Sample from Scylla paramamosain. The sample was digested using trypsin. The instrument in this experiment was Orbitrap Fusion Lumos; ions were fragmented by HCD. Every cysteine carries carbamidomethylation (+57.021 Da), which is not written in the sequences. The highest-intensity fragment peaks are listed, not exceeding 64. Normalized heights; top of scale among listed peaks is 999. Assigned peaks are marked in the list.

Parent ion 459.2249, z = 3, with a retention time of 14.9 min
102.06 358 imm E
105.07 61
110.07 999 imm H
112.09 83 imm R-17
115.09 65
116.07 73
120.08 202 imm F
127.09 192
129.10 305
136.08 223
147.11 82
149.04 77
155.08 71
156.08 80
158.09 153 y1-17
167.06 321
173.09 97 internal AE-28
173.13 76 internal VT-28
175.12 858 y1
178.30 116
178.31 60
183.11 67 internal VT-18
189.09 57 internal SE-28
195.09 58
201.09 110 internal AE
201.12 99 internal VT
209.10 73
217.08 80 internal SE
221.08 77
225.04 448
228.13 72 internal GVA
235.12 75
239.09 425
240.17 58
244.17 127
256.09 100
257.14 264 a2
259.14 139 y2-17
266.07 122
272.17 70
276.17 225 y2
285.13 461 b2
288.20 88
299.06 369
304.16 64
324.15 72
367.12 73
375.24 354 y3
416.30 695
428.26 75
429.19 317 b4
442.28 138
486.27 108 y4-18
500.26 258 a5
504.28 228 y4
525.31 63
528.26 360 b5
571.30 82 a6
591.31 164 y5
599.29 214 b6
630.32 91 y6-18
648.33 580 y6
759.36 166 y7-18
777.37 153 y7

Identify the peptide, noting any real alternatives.
HFSGVAEGSEVTR
Reliability: firm, 99%

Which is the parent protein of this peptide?
Uncharacterized protein (O3P69_002990, A0AAW0UIM7), residues 254 to 266.